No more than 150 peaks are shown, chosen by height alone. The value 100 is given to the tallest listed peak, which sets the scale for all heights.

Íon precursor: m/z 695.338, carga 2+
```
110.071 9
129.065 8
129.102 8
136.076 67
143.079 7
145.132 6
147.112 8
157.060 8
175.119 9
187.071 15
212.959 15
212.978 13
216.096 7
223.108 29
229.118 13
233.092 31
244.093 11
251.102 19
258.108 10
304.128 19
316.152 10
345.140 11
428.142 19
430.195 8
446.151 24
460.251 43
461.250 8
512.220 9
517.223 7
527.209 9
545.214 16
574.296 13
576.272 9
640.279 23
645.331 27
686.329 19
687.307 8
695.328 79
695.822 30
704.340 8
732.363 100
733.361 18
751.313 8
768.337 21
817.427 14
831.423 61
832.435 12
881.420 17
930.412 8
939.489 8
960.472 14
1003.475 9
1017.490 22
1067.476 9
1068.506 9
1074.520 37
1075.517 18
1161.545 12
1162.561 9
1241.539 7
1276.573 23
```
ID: IN[+0.9840]SGGEVSANPTSR (99%)
Monoisotopic mass: 1388.6532 Da; Cleavages seen: 11 of 13; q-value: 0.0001
Peak assignments: 175.119 y1, 187.071 int. GE, 229.118 b2, 244.093 int. GGE, 316.152 b3, 430.195 b5, 460.251 y4, 461.250 y4 isotope, 574.296 y5, 645.331 y6, 686.329 precursor-H2O(2+), 695.328 precursor(2+), 732.363 y7, 733.361 y7 isotope, 831.423 y8, 930.412 b10, 960.472 y9, 1017.490 y10, 1074.520 y11, 1075.517 y11 isotope, 1161.545 y12, 1276.573 y13

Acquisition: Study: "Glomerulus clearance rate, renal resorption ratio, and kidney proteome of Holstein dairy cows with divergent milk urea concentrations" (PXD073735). Material from Bos taurus was analysed. Recorded for this sample: strain: German Holstein; material: kidney cortex and medulla; medium: total mixed ration, 15% crude protein. Digestion enzyme: trypsin. Spectra from Q Exactive HF.